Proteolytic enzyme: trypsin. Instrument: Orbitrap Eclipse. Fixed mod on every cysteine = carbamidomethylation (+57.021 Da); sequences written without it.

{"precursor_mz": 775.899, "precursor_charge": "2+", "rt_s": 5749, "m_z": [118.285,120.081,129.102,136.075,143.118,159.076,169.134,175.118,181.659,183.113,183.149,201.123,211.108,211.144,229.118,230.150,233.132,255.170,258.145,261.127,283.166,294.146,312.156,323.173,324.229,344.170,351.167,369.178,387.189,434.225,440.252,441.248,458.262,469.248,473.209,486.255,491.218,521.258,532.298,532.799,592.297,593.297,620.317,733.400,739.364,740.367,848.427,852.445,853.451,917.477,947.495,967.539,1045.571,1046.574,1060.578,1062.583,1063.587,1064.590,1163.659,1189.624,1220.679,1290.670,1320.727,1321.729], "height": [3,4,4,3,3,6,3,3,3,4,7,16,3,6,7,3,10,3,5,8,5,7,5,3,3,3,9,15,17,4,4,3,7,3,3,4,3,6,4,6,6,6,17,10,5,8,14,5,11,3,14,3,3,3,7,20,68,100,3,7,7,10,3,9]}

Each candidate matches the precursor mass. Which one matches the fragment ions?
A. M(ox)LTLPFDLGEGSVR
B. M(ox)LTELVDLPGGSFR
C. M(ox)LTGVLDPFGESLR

B - M(ox)LTELVDLPGGSFR.

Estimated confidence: 99%
Peak identities: imm. F at 120.081 | y(1) at 175.118 | a(2) at 233.132 | b(2) at 261.127 | b(4)-H2O at 473.209 | b(4) at 491.218 | y(6) at 620.317 | y(7) at 733.400 | y(8) at 848.427 | y(9) at 947.495 | y(10) at 1060.578 | y(11) at 1189.624 | y(12) at 1290.670
Likely co-fragmented peptide: EVTGVPILFASTGEK, charge 2, m/z 774.42; its peaks: b(2) at 229.118 | b(4) at 387.189 | y(4) at 434.225 | b(5) at 486.255 | y(5) at 521.258 | y(6) at 592.297 | y(7) at 739.364 | y(8) at 852.445 | y(10) at 1062.583